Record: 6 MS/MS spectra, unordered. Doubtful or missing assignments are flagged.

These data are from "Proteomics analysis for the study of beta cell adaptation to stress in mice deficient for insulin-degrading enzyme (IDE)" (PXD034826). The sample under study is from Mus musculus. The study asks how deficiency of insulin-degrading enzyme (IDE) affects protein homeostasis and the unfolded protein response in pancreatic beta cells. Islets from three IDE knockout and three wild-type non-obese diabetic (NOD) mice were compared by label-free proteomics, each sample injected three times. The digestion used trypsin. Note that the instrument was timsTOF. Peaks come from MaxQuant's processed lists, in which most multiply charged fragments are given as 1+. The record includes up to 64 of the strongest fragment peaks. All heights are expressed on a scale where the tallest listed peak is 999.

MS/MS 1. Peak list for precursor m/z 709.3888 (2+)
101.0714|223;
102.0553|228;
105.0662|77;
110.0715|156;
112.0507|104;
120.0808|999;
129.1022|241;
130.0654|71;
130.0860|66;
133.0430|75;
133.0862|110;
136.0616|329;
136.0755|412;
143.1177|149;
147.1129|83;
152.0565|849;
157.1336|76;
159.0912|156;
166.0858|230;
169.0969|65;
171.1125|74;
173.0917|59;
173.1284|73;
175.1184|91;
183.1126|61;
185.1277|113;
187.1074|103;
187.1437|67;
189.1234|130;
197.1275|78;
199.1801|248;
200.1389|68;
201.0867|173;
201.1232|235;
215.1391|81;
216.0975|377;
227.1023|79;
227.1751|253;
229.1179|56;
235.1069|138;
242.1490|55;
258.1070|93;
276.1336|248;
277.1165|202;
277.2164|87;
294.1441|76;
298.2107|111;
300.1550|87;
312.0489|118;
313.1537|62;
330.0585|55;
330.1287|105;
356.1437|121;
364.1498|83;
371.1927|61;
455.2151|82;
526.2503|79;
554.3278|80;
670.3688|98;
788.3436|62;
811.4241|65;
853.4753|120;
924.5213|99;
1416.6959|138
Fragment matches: y1+ = 166.09; y2+ = 294.14; b2+ = 227.18; b3+ = 298.21; b6+ = 554.33; b9+ = 853.48; b10+ = 924.52; y2-H2O+ = 276.13; y2-NH3+ = 277.12; y3-NH3+ = 364.15; a2+ = 199.18; int ADA = 258.11; int LAD = 300.16; int LADA = 371.19; imm(Q) = 101.07; imm(F) = 120.08
Top candidate: LLAAGQLADALSQF (99%)

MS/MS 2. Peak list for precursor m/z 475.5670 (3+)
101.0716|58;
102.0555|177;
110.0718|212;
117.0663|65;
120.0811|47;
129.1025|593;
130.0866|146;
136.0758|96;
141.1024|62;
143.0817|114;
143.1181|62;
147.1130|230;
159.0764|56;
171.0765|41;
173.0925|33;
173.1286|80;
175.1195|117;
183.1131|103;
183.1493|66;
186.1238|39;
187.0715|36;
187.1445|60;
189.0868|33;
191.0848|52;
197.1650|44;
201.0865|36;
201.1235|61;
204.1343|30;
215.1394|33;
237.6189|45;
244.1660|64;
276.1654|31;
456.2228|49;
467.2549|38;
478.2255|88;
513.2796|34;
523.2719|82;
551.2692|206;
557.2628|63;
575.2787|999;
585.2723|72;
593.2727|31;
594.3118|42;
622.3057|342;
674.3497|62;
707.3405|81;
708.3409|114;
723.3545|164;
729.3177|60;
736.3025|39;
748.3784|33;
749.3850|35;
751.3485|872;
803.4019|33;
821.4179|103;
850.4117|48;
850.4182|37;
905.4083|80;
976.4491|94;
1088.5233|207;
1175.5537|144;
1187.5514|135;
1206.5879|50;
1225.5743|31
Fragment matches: none made
Top candidate: none found

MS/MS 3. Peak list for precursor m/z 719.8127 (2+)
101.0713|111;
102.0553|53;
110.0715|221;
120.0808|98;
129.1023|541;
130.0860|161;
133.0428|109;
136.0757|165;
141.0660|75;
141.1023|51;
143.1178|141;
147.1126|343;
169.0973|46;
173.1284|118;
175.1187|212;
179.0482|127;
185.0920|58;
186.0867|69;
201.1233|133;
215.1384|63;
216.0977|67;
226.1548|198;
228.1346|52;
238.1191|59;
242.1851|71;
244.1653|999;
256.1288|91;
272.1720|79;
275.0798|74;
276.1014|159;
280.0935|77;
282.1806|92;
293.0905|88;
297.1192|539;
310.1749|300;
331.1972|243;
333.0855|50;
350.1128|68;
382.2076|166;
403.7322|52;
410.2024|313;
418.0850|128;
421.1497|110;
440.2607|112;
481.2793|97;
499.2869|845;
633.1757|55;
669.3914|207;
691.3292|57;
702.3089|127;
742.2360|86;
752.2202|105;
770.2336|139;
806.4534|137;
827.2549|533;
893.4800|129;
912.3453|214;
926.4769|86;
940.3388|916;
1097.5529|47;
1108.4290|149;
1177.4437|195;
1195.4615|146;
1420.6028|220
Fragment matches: y1+ = 147.11; y2+ = 244.17; y3+ = 331.20; y5+ = 499.29; y7+ = 669.39; y8+ = 806.45; y8++ = 403.73; y9+ = 893.48; b2+ = 275.08; b5+ = 633.18; b6+ = 770.23; b7+ = 827.25; b8+ = 940.34; b10+ = 1108.43; b11+ = 1195.46; y1-H2O+ = 129.10; y1-NH3+ = 130.09; y2-H2O+ = 226.15; y5-H2O+ = 481.28; b3-NH3+ = 418.09; b6-H2O+ = 752.22; b11-H2O+ = 1177.44; a1+ = 133.04; a6+ = 742.24; a8+ = 912.35; int PA-CO = 141.10; int PA = 169.10; int SP = 185.09; int PAS-H2O = 238.12; int PAS = 256.13; int IPA = 282.18; imm(H) = 110.07
Top candidate: C(+57.02)NC(+57.02)Q(-17.03)SHGIPASPK (55%); else C(+57.02)N(-17.03)C(+57.02)QSHGIPASPK (20%); else something else (25%)

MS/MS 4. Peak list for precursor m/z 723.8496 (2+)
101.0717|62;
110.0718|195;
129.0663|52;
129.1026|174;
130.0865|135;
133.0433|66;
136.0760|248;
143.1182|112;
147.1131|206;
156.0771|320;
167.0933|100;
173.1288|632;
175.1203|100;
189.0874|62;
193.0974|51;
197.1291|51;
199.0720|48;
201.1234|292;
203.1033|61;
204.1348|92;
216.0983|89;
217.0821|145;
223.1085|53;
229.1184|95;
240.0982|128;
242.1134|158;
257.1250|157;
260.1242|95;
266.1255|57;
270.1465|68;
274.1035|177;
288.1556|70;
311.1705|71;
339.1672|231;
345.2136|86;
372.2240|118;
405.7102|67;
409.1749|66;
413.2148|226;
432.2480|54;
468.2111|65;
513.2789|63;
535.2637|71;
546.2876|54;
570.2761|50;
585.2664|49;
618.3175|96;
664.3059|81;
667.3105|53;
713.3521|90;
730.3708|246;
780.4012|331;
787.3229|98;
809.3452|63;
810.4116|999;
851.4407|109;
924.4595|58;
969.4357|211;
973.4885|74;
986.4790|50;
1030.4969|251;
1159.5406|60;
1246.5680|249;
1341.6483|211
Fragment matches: y1+ = 147.11; y3+ = 413.21; y6+ = 713.35; y7+ = 810.41; y7++ = 405.71; y9+ = 1030.50; y10+ = 1159.54; y11+ = 1246.57; b2+ = 201.12; b3+ = 288.16; y1-H2O+ = 129.10; y1-NH3+ = 130.09; y12-H2O+ = 1341.65; b3-H2O+ = 270.15; a2+ = 173.13; int SE-CO = 189.09; int SE-H2O = 199.07; int SE = 217.08; int QH = 266.13; int SEG = 274.10; int PTAQH = 535.26; int PTAQHE = 664.31; imm(Q) = 101.07; imm(H) = 110.07; imm(Y) = 136.08
Top candidate: SLSEGYPTAQHEK (90%)

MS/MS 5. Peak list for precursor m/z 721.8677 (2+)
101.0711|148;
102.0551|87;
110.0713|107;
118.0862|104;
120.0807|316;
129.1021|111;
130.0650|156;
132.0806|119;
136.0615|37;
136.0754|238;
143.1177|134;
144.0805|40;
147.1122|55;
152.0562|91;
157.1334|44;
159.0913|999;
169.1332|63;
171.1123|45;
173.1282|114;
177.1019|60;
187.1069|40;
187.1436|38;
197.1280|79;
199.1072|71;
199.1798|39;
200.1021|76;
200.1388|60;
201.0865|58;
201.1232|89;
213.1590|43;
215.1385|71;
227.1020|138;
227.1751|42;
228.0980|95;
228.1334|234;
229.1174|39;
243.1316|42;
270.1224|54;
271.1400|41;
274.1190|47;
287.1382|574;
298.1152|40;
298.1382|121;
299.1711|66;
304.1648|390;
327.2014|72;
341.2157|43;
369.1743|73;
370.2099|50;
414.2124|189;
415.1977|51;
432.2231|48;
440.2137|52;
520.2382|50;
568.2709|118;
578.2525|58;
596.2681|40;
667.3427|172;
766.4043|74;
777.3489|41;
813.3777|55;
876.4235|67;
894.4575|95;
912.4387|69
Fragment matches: y1+ = 118.09; y2+ = 304.16; y3+ = 432.22; b9+ = 813.38; b10+ = 912.44; y3-H2O+ = 414.21; y3-NH3+ = 415.20; b3-H2O+ = 228.10; b7-H2O+ = 596.27; int AAQ = 271.14; int PEA = 298.14; int AQV = 299.17; int QVV = 327.20; int PEAA = 369.17; int AAQV = 370.21; int PEAAA = 440.21; int PEAAAQ = 568.27; imm(Q) = 101.07; imm(E) = 102.06; imm(W) = 159.09
Top candidate: GSTPEAAAQVVQWV (90%)

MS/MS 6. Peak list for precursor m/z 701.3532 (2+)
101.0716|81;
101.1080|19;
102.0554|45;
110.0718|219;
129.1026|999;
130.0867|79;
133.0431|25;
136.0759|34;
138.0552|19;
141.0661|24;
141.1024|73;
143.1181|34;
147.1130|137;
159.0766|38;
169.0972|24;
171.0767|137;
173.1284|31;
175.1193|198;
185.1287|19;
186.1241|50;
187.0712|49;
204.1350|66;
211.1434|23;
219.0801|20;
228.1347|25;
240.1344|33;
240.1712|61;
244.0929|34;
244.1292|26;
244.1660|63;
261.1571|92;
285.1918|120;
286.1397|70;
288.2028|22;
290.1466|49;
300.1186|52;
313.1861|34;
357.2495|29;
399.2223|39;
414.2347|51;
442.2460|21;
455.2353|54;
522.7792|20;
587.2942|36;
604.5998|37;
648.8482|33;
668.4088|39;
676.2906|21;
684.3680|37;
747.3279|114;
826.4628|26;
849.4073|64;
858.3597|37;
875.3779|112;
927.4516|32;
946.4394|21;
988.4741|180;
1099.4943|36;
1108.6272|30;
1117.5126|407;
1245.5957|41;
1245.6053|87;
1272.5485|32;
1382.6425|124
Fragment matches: y1+ = 175.12; y2+ = 290.15; y5+ = 676.29; y6+ = 747.33; y7+ = 875.38; y8+ = 988.47; y9+ = 1117.51; y10+ = 1245.61; b2+ = 285.19; b3+ = 414.23; y7-NH3+ = 858.36; y9-H2O+ = 1099.49; a1+ = 129.10; int LQA = 313.19; imm(Q) = 101.07; imm(K) = 101.11; imm(E) = 102.06
Top candidate: (+57.02)-VKELQAEQEDR (80%); else something else (20%)